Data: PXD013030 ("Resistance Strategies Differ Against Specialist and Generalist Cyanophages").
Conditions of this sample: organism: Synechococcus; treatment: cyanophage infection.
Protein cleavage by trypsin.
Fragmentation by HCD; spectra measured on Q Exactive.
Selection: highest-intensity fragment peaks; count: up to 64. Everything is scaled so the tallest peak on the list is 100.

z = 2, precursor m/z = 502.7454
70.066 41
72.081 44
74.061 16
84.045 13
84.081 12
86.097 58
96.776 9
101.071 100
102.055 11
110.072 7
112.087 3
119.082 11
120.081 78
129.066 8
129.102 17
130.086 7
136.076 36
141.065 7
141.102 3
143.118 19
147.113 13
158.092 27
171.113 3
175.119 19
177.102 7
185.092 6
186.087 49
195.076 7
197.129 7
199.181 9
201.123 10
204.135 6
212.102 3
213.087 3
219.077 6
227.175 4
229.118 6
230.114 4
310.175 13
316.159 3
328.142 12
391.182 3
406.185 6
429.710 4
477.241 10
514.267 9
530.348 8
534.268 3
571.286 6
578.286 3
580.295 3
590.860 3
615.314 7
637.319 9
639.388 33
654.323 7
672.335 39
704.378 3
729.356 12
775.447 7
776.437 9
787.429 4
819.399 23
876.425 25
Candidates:
1. [Carbamidomethyl]-AGFGTGFYK - probable
Mods: carbamidomethylation on the N-terminus
Chemical formula: C48H65N11O13
Monoisotopic mass: 1003.4763 Da
Precursor mass error: -0.1 ppm
Backbone bonds with an ion: 7 of 8
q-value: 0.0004
Order not fixed by the main ion series: G6-F7
Ion assignments: {"T immonium": 74.061, "K-NH3 immonium": 84.081, "a1": 101.071, "F immonium": 120.081, "b1": 129.066, "y1-H2O": 129.102, "y1-NH3": 130.086, "Y immonium": 136.076, "y1": 147.113, "a2": 158.092, "b2": 186.087, "y2": 310.175, "y8-H2O(2+)": 429.710, "y4": 514.267, "y5": 615.314, "y6-H2O": 654.323, "y6": 672.335, "y7": 819.399, "y8": 876.425}